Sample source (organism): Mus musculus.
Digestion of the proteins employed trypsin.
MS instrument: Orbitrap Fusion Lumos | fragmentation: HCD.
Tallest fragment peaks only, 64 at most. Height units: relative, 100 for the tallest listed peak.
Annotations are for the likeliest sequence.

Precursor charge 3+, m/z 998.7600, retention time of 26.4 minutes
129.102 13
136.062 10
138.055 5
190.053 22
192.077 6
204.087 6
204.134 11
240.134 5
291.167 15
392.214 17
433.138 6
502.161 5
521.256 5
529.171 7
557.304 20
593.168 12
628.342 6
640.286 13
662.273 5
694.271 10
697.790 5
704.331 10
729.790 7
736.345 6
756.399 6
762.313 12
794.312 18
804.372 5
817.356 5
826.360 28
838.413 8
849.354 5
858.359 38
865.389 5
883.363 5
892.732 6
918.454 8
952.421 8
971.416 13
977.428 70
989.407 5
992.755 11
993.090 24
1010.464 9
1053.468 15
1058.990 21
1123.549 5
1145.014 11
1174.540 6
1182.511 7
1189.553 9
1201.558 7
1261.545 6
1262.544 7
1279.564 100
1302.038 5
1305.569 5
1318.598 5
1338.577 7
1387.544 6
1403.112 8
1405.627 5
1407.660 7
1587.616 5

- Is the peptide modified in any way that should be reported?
  Yes. Mods: acetylation on the N-terminus, oxidation on M1 and carbamidomethylation on C4.

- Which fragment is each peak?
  {"129.102": "y1-H2O", "190.053": "b1", "204.134": "y2", "291.167": "y3", "392.214": "y4", "433.138": "b3", "521.256": "y5", "529.171": "b4-CH4SO", "593.168": "b4", "640.286": "y12 2+", "694.271": "b11 2+", "704.331": "y13 2+", "729.790": "b12 2+", "736.345": "y7", "794.312": "b13 2+", "804.372": "y15 2+", "849.354": "b14-H2O 2+", "858.359": "b14 2+", "865.389": "y8", "892.732": "y24 3+", "952.421": "y9", "971.416": "b16 2+", "977.428": "prec-CH4SO 3+", "992.755": "prec-H2O 3+", "993.090": "prec-NH3 3+", "1053.468": "y10", "1058.990": "y19 2+", "1145.014": "y21 2+", "1182.511": "y11", "1201.558": "y22 2+", "1261.545": "y12-H2O", "1262.544": "y12-NH3", "1279.564": "y12", "1302.038": "b22 2+", "1387.544": "b11", "1403.112": "y25 2+", "1407.660": "y13", "1587.616": "b13"}

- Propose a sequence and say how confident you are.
  * [+42.0106]-M[+15.9949]ENC[+57.0215]LGDSRHEAEKPETSENTETSGK - 99%